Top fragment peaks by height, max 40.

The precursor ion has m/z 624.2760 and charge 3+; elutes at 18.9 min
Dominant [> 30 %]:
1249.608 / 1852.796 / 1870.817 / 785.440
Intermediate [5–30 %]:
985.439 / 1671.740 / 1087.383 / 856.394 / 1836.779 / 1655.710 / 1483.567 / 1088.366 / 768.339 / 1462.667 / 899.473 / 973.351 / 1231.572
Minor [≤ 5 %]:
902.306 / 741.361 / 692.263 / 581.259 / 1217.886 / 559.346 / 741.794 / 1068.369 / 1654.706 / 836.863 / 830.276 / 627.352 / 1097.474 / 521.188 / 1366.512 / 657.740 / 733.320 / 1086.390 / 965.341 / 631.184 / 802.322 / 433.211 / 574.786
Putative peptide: EAHAAPEAAANPEAVIEK plus an iron(III) ion in place of three protons (+52.911 Da), site not determined
Estimated probability: 0.40
Ions assigned: 559.35 (y5+), 785.44 (y7+), 899.47 (y8+), 1462.67 (y14+), 830.28 (b8+), 1086.39 (b11+), 692.26 (b14++), 741.79 (b15++), 1068.37 (b11-H2O+), 1366.51 (b14-NH3+), 1870.82 (precursor+)

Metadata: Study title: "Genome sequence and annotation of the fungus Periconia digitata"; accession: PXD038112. Sample: Periconia digitata. Recorded for this sample: strain: Y3 (CNCM I-4278); material: mycelium. Enzyme: trypsin. Mass spectrometer: timsTOF Pro.